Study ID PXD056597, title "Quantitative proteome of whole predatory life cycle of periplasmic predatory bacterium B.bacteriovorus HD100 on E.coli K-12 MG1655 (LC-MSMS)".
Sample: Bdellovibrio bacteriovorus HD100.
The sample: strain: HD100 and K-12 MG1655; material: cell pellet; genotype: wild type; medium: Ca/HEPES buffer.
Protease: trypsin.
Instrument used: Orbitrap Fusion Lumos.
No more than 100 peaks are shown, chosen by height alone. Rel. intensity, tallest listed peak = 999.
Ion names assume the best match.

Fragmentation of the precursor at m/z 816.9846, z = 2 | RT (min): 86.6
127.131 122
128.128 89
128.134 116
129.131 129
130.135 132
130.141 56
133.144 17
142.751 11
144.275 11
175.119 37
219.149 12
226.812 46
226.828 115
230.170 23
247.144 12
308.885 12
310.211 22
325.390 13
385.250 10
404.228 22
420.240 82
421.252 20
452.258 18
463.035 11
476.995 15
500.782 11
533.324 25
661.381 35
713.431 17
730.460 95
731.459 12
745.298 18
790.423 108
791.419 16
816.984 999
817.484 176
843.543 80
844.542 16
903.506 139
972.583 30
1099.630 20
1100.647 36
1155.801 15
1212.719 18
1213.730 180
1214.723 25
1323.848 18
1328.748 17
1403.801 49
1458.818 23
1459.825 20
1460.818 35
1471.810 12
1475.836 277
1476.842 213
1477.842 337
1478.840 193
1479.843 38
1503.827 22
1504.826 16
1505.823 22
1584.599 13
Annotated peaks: y1 = 175.119 | y3 = 421.252 | y6 = 730.460 | y7 = 843.543 | y8 = 972.583 | y9 = 1100.647 | y10 = 1213.730 | b1 = 420.240 | b2 = 533.324 | b3 = 661.381 | b4 = 790.423 | b5 = 903.506 | b7 = 1099.630 | b8 = 1212.719 | y3-NH3 = 404.228 | y6-NH3 = 713.431 | precursor^2 = 816.984 | internal-FV-CO = 219.149 | internal-FV = 247.144 | internal-IPV = 310.211 | reporter = 127.131 | reporter = 128.128 | reporter = 128.134 | reporter = 129.131 | reporter = 130.135 | reporter = 130.141 | reporter = 133.144 | y6 iso1 = 731.459 | precursor^2 iso1 = 817.484 | y7 iso1 = 844.542
Best candidate: (+304.21)-DLQEIPVIFVR
Estimated confidence: 99%
Modified residues: a TMTpro tag on the N-terminus | Molecular formula: C70[13C]7H126N16[15N]2O20 | Calculated monoisotopic mass: 1631.9571 Da | Share of listed intensity explained: 63% | Protein's organism: Bdellovibrio bacteriovorus | Residues whose order the peaks leave open: P6-V7, F9-V10